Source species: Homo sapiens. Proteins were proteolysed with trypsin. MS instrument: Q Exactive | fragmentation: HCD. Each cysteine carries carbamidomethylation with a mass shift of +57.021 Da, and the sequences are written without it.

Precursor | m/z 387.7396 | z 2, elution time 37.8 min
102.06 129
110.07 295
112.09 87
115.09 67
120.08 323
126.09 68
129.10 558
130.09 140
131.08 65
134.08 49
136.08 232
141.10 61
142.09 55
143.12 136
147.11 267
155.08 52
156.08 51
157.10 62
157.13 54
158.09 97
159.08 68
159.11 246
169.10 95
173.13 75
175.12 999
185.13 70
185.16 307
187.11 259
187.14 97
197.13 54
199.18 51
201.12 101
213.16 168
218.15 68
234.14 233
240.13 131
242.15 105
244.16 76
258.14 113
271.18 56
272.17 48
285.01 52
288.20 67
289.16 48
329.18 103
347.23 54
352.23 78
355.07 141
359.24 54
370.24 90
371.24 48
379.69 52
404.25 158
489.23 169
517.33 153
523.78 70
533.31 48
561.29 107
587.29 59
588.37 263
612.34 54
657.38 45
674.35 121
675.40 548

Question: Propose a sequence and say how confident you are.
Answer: VSALGLSK
Confidence: 0.99

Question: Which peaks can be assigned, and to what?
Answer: y1-H2O (129.10) | y7 (675.40) | y1 (147.11) | y6 (588.37) | b2 (187.11) | a2 (159.11) | y2 (234.14) | y4 (404.25) | y5 (517.33) | y1-NH3 (130.09) | b3-H2O (240.13) | b3 (258.14) | internal ALG (242.15) | internal SALG (329.18) | b2-H2O (169.10) | y3 (347.23)

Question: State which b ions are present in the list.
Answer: b2 and b3.

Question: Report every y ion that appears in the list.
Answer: y1, y2, y3, y4, y5, y6 and y7.

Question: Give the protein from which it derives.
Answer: Inactive tyrosine-protein kinase 7 (PTK7, Q13308), residues 946 to 953.

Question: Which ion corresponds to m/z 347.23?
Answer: m/z 347.23 is y3: the last 3 residues (LSK), charge 1+.